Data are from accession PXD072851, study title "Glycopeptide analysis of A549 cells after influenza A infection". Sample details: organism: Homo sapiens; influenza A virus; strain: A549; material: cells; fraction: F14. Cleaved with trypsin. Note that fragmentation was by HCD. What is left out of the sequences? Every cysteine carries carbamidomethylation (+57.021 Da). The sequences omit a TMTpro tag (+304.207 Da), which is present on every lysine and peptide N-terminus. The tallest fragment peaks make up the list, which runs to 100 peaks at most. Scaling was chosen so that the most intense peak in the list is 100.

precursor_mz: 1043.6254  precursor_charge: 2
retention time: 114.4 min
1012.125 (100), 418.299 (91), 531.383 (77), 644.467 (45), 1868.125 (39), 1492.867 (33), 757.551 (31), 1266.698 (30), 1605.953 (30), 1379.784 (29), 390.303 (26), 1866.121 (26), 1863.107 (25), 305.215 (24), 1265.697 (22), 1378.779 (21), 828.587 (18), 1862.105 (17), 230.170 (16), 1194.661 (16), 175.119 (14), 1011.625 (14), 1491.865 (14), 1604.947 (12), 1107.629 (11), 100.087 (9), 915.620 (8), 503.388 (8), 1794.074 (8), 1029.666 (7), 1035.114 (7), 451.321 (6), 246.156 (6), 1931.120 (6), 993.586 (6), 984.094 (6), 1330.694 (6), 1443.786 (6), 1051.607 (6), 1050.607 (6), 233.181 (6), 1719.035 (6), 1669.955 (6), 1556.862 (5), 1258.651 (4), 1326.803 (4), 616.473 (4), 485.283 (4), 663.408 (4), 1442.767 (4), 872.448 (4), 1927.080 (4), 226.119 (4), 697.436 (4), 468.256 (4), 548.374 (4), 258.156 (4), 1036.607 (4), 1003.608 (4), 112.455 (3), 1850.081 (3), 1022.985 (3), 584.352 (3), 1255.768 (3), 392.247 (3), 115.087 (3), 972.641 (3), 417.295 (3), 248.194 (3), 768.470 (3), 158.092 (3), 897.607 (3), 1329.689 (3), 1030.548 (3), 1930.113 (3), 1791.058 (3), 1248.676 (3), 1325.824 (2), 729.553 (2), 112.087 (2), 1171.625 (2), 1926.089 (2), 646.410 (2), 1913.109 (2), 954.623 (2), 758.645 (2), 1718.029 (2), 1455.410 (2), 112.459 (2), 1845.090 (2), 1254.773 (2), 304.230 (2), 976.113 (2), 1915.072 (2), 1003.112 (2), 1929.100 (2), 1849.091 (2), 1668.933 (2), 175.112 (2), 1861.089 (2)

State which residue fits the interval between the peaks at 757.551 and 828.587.
Gap of 71.036 observed, consistent with residue mass 71.037 for alanine (A).

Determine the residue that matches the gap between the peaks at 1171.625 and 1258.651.
The residue matching the gap of 87.026 is serine (S), residue mass 87.032.

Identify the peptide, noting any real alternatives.
1. LIILASGGPQALVNIM(ox)R, very strong

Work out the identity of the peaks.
{"175.119": "y1", "1171.625": "y11", "1258.651": "y12", "1329.689": "y13", "1442.767": "y14", "1668.933": "y16", "418.299": "b1", "531.383": "b2", "644.467": "b3", "757.551": "b4", "828.587": "b5", "915.620": "b6", "972.641": "b7", "1029.666": "b8", "1254.773": "b10", "158.092": "y1-NH3", "258.156": "y2-CH4SO", "485.283": "y4-CH4SO", "584.352": "y5-CH4SO", "697.436": "y6-CH4SO", "768.470": "y7-CH4SO", "993.586": "y9-CH4SO", "1050.607": "y10-CH4SO", "1107.629": "y11-CH4SO", "1194.661": "y12-CH4SO", "1265.697": "y13-CH4SO", "1378.779": "y14-CH4SO", "1491.865": "y15-CH4SO", "1604.947": "y16-CH4SO", "897.607": "b6-H2O", "954.623": "b7-H2O", "390.303": "a1", "503.388": "a2", "616.473": "a3", "729.553": "a4", "1011.625": "prec-CH4SO²⁺", "1035.114": "prec-NH3²⁺", "112.087": "R-NH3 immonium", "305.215": "intact tag", "1051.607": "y10-CH4SO 13C", "1255.768": "b10 13C", "1266.698": "y13-CH4SO 13C", "1379.784": "y14-CH4SO 13C"}